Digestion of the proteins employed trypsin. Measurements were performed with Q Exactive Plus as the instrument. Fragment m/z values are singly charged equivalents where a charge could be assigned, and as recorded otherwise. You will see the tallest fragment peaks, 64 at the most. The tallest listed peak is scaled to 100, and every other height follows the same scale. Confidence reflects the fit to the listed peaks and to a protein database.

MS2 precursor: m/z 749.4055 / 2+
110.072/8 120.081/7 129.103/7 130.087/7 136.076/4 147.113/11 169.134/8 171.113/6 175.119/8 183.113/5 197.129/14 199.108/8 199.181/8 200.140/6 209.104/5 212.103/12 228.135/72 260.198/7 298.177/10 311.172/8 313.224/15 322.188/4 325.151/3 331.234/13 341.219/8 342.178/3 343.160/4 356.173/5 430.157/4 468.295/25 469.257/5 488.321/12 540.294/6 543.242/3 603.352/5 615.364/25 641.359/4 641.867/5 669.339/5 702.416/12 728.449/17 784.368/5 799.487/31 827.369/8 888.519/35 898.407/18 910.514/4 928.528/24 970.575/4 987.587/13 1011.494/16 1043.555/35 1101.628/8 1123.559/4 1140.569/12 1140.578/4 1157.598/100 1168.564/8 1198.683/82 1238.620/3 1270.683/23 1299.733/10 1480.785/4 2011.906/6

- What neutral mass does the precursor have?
  Taking the proton mass 1.00728 off the m/z and then multiplying by 2 gives 1496.796 Da.

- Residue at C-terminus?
  Lysine, i.e. K.

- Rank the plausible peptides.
  GGLINDEALFHALK, probability 99%

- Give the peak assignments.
  110.07 imm. H
120.08 imm. F
129.10 y1-H2O
130.09 y1-NH3
147.11 y1
171.11 internal GL
200.14 a3
209.10 internal HA
228.14 b3
260.20 y2
313.22 y3-H2O
322.19 internal HAL
331.23 y3
341.22 b4
343.16 internal IND
356.17 internal FHA
430.16 internal NDEA
468.30 y4
469.26 internal ALFH
615.36 y5
728.45 y6
799.49 y7
910.51 y8-H2O
928.53 y8
1043.56 y9
1140.57 y10-NH3
1157.60 y10
1238.62 b12
1270.68 y11

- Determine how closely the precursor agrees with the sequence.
  Error in ppm: -1.5 (calculated m/z 749.4066).

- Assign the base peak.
  The ion observed at m/z 1157.598 is y10. It represents the last 10 residues (NDEALFHALK), charge 1+.

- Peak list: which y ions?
  y1, y2, y3, y4, y5, y6, y7, y8, y9, y10 and y11.

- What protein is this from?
  Hydroxyacid dehydrogenase (HWQ14_06310, A0A7H8UBS4), residues 234 to 247.